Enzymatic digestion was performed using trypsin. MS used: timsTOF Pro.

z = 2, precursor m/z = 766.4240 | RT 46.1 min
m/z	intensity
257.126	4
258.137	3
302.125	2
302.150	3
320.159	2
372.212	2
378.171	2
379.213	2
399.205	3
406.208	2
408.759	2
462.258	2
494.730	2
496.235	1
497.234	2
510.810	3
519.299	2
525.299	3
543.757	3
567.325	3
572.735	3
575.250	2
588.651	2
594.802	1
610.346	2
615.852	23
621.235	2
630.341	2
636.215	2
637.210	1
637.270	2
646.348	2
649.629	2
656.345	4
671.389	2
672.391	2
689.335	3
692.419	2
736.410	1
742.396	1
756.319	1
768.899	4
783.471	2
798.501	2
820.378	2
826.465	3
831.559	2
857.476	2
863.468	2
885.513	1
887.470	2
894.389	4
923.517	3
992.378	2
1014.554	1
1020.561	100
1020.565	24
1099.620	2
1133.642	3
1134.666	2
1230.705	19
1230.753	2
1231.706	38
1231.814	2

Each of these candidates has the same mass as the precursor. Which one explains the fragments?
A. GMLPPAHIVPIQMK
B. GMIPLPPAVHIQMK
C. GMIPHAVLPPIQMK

Pick B, GMIPLPPAVHIQMK. Matches (b and y ions) = 9 for A, 14 for B and 9 for C.

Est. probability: 99%
Fragment assignments: 302.150 [b3+]; 399.205 [b4+]; 406.208 [y3+]; 462.258 [y8++]; 519.299 [y4+]; 567.325 [y10++]; 615.852 [y11++]; 656.345 [y5+]; 672.391 [y12++]; 826.465 [y7+]; 923.517 [y8+]; 1020.565 [y9+]; 1133.642 [y10+]; 1230.705 [y11+]